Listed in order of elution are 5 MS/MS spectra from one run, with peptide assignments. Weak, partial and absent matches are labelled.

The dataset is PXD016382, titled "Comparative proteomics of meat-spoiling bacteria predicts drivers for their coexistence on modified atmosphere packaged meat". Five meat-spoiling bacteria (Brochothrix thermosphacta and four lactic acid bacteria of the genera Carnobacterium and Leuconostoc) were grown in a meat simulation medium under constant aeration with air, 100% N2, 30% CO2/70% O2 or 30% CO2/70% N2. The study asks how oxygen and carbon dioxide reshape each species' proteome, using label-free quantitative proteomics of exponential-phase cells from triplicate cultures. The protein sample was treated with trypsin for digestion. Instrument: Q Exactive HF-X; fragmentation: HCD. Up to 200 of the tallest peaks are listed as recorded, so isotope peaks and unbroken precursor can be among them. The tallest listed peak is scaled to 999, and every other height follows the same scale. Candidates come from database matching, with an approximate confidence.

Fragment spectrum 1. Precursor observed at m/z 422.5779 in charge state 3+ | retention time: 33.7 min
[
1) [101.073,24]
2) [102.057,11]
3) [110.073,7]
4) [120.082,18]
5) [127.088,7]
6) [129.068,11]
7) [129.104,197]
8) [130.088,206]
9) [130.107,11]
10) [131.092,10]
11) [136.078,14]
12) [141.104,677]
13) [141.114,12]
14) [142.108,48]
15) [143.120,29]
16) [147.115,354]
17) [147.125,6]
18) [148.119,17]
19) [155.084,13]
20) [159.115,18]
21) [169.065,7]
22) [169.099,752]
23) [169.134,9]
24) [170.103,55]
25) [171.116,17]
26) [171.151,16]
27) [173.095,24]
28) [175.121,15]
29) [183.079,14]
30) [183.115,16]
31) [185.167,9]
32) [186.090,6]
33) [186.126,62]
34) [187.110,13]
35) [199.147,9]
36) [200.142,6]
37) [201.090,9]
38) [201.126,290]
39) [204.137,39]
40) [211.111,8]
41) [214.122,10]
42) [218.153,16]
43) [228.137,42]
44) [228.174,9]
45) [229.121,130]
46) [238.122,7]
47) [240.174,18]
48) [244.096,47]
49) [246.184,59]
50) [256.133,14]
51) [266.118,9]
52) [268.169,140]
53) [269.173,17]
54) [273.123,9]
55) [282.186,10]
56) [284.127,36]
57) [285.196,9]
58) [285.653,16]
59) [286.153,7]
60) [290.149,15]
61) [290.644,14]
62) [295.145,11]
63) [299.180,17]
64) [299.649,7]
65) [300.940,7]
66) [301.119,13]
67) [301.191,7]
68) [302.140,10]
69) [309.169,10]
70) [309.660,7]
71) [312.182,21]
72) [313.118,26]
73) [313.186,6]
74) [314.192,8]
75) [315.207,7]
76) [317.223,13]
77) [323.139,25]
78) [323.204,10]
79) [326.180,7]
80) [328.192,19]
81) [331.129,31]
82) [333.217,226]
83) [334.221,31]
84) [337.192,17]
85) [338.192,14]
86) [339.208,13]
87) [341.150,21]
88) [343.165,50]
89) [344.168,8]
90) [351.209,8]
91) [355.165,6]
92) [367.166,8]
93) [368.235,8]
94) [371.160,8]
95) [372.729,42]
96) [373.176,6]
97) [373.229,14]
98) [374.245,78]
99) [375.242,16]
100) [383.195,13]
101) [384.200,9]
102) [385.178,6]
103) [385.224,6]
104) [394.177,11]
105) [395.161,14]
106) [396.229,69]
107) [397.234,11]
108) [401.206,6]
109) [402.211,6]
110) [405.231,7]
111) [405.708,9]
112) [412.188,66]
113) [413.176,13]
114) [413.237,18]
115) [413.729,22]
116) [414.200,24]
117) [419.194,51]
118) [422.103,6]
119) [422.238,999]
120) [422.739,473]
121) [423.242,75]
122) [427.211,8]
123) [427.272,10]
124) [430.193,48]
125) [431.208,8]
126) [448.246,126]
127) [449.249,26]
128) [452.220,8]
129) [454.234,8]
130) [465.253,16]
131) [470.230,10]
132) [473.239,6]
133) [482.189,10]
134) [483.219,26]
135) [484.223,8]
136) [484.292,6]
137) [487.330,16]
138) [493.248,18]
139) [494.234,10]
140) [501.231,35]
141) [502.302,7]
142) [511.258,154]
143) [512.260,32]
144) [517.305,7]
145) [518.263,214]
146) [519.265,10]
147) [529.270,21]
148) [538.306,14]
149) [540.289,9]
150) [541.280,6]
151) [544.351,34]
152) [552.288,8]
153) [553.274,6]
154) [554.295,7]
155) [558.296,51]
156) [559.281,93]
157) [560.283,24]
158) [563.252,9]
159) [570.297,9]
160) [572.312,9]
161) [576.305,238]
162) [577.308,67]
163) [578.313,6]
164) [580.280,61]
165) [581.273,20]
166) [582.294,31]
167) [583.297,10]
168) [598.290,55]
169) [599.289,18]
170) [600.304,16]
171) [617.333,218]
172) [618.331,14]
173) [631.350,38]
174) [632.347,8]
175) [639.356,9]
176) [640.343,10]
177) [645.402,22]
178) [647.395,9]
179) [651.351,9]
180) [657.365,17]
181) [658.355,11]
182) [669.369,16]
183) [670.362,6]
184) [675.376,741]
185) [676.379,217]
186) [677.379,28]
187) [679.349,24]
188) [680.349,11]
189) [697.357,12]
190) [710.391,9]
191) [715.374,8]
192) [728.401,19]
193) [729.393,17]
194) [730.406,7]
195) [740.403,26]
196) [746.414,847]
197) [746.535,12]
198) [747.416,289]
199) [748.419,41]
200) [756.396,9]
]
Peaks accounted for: no ion series assigned
Candidate: unassigned

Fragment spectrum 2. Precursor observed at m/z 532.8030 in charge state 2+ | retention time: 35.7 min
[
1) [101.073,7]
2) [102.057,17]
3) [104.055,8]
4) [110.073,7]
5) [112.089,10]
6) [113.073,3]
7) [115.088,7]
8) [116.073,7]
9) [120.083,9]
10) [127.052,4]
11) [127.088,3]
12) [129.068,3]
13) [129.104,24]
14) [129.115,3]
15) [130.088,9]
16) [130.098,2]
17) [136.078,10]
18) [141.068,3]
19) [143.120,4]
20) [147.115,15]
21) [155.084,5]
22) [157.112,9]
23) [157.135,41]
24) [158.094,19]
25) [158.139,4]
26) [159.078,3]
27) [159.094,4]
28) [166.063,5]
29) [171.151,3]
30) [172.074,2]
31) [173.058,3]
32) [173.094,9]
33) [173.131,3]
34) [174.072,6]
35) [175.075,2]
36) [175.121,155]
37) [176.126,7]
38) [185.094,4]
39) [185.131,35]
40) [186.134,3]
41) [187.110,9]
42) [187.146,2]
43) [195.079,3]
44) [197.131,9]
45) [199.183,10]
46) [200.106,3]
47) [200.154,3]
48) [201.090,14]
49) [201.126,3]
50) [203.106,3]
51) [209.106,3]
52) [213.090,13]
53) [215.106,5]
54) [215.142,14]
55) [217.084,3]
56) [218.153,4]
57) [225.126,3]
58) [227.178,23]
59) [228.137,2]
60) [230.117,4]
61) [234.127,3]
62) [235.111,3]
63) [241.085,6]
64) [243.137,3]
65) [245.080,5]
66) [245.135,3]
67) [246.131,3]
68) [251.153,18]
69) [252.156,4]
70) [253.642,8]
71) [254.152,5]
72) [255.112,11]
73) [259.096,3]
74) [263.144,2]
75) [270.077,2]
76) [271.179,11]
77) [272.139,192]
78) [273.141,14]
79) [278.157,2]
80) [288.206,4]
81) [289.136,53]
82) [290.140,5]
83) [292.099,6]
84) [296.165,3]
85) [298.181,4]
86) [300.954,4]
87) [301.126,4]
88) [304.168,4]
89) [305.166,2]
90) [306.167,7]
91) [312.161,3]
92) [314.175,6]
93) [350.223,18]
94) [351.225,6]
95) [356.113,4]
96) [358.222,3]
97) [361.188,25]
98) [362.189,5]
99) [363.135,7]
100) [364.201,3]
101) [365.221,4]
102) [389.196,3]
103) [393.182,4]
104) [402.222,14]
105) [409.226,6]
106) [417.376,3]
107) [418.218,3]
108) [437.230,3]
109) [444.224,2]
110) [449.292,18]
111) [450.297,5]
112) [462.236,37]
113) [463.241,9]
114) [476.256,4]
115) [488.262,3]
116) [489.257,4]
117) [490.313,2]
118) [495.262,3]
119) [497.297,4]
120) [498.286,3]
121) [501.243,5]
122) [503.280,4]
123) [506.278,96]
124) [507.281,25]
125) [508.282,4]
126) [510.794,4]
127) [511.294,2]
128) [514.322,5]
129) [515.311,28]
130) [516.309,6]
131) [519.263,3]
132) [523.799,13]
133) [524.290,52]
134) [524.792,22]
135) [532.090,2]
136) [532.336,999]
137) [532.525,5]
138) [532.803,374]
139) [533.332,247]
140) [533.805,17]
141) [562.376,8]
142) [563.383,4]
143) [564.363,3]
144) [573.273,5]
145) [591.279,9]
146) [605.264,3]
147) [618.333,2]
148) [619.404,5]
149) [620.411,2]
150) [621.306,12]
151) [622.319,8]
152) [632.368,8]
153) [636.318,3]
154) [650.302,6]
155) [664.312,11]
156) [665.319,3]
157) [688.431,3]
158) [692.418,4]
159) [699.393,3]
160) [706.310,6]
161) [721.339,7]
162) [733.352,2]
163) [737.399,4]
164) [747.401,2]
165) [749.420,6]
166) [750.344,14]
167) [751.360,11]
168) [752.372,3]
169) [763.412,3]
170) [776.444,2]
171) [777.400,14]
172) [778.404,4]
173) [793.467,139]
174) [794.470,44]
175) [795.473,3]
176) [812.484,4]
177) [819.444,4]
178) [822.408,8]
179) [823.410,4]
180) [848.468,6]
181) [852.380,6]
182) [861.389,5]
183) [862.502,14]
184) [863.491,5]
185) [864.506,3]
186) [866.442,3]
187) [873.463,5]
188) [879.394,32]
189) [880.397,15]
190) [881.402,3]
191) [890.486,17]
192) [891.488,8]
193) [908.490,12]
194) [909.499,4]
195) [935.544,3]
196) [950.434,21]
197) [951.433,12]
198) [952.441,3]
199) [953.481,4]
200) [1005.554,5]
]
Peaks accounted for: no ion series assigned
Candidate: unknown

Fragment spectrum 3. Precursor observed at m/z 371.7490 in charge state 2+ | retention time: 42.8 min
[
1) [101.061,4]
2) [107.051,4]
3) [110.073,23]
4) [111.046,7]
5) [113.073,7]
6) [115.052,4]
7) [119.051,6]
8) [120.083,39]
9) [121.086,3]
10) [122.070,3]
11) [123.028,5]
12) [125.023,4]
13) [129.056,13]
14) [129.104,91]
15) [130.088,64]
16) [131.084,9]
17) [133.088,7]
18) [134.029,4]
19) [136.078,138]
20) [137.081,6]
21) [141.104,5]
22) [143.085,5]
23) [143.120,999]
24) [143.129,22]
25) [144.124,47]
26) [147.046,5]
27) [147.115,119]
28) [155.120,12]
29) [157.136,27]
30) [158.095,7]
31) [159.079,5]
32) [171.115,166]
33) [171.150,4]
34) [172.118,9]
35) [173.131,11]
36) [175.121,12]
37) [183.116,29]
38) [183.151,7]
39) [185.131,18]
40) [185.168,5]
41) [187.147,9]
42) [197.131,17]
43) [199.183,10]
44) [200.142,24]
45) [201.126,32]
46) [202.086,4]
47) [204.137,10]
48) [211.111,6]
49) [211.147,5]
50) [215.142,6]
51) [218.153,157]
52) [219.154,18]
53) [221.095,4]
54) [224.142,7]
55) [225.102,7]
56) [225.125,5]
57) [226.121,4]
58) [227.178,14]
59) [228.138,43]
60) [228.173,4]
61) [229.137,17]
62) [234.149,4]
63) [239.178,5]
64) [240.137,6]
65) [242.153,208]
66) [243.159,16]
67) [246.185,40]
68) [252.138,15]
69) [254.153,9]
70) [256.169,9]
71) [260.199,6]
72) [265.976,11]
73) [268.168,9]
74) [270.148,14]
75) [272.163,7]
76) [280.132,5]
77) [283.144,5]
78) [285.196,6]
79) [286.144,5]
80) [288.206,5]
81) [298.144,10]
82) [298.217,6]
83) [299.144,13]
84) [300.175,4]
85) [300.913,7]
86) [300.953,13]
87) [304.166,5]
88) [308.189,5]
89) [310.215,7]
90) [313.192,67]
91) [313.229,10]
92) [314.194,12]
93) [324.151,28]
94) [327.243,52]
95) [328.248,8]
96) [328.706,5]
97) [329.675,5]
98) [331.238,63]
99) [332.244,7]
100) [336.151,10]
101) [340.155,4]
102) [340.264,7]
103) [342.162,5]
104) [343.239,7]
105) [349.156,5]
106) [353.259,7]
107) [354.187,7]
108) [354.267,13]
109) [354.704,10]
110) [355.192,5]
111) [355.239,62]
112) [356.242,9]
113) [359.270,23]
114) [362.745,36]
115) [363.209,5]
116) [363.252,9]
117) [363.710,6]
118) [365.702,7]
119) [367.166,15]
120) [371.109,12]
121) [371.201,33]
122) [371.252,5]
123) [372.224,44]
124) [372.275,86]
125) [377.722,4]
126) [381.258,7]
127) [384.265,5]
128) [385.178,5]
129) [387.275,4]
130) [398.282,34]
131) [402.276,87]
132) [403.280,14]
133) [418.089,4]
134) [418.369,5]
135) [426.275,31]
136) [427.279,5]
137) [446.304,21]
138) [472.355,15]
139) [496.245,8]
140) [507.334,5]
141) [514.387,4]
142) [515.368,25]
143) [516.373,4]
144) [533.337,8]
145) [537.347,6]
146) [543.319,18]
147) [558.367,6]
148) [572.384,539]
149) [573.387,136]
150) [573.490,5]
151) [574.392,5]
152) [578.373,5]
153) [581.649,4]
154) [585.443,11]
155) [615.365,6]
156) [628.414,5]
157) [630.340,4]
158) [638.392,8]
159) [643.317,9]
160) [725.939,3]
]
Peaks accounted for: no ion series assigned
Candidate: no reliable match

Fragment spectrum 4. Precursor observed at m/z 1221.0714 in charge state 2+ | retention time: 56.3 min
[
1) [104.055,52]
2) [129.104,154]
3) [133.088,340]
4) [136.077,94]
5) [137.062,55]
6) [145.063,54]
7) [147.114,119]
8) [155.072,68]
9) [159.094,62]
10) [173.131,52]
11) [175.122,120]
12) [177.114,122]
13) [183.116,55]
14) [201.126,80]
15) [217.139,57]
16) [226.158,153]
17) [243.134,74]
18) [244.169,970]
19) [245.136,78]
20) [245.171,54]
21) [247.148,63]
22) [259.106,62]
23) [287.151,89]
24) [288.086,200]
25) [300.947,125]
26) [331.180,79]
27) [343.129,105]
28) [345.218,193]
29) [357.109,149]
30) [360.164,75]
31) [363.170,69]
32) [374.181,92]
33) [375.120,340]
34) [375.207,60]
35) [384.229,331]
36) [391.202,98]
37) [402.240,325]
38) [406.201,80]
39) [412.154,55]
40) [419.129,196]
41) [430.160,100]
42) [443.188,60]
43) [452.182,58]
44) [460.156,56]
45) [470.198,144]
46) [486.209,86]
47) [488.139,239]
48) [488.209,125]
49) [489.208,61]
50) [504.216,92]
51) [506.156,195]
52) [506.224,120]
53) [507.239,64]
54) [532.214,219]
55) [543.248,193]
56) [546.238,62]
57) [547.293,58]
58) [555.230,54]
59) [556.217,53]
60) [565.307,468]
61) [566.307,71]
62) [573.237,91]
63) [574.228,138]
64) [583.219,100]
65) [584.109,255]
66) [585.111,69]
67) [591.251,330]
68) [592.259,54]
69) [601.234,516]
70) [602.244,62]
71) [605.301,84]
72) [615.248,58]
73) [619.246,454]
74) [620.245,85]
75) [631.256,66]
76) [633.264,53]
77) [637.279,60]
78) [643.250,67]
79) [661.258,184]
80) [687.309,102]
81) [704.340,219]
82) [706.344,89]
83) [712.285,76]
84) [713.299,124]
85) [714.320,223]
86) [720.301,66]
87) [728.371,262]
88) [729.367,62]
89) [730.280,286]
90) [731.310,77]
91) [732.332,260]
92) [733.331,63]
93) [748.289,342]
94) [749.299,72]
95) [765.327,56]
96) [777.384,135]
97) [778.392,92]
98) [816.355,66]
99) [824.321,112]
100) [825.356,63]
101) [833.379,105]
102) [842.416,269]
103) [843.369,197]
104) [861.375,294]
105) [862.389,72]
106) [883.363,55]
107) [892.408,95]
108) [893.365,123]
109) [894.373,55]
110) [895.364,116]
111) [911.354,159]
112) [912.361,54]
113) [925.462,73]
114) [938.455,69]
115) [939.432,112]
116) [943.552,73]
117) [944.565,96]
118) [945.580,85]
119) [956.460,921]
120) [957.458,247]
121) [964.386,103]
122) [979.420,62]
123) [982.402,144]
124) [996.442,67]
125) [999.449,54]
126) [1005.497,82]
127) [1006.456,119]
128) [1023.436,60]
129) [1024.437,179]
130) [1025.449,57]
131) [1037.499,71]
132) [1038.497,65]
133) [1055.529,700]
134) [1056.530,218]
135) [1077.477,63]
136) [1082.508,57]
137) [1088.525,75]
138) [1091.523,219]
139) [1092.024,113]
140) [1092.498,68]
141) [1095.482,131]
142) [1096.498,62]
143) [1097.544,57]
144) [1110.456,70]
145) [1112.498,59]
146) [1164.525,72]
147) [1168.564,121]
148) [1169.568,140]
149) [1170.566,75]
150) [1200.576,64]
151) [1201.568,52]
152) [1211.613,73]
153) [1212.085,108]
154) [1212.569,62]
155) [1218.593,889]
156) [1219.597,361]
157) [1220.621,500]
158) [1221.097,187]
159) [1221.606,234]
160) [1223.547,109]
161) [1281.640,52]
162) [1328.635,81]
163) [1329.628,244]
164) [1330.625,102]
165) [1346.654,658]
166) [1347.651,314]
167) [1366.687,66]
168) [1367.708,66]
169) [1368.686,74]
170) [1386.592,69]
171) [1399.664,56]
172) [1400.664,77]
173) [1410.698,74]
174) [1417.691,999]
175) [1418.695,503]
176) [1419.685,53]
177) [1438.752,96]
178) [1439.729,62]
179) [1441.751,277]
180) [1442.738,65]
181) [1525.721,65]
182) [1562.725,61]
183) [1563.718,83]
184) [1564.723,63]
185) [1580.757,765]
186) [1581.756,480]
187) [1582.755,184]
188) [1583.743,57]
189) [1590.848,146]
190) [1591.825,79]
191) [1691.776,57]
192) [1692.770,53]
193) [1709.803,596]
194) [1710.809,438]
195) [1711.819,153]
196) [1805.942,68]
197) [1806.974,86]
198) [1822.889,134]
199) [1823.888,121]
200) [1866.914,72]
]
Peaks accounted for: no ion series assigned
Candidate: no confident match

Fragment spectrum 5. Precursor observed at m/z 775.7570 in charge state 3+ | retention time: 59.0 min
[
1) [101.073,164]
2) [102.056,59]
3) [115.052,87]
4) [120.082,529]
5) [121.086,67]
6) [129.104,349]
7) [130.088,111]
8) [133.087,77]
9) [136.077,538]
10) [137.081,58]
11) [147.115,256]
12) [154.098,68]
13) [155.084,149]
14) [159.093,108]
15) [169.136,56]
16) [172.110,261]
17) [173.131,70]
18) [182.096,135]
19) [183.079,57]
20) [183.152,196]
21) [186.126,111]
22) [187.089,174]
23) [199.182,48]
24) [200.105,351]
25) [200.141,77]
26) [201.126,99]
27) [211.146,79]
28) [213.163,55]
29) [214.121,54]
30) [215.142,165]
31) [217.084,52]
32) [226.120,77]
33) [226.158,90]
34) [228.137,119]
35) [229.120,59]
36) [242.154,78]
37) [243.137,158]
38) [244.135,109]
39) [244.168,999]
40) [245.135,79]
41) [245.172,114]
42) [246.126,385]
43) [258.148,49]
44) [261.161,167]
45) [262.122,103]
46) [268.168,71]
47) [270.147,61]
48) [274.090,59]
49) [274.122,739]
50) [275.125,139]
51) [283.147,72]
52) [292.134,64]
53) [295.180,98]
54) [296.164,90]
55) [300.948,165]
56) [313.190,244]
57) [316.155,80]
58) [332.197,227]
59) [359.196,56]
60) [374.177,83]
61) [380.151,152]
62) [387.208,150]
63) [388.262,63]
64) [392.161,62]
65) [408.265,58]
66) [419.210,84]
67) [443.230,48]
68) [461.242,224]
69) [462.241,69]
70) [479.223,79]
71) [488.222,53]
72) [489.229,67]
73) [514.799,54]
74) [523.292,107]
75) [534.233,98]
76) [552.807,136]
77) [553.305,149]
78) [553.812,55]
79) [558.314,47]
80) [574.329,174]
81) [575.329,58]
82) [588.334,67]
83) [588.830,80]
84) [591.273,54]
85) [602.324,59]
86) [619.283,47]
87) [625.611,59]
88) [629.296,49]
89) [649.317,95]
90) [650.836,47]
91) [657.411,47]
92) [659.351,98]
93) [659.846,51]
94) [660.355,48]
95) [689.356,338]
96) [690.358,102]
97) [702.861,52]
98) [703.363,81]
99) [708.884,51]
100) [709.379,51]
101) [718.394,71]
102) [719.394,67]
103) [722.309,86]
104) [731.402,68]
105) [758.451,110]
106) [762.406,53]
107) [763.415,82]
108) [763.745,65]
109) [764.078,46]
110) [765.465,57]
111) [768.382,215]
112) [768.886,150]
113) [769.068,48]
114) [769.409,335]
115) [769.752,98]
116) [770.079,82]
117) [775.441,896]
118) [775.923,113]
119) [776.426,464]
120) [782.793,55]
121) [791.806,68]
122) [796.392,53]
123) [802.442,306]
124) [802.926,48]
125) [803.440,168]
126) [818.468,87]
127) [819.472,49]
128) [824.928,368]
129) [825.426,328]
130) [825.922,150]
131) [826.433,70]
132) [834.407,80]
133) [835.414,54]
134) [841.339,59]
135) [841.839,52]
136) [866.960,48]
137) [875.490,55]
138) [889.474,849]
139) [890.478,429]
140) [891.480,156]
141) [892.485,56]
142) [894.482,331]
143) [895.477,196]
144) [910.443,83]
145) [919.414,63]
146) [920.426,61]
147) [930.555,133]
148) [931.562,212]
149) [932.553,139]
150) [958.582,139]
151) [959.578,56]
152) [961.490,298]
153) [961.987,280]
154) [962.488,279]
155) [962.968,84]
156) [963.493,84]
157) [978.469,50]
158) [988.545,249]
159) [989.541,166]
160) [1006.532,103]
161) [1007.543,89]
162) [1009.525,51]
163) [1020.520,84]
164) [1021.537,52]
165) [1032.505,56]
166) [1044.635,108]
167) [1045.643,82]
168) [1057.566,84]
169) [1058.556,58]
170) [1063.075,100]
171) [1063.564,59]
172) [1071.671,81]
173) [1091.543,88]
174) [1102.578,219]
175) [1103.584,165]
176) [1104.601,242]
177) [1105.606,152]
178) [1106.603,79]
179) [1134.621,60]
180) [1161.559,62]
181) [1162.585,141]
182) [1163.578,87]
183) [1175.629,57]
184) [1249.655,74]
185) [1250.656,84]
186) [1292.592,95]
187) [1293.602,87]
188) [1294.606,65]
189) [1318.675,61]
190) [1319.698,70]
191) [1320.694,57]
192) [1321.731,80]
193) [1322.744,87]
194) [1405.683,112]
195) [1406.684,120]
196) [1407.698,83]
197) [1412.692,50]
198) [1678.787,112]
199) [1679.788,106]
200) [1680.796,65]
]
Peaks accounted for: no ion series assigned
Candidate: none found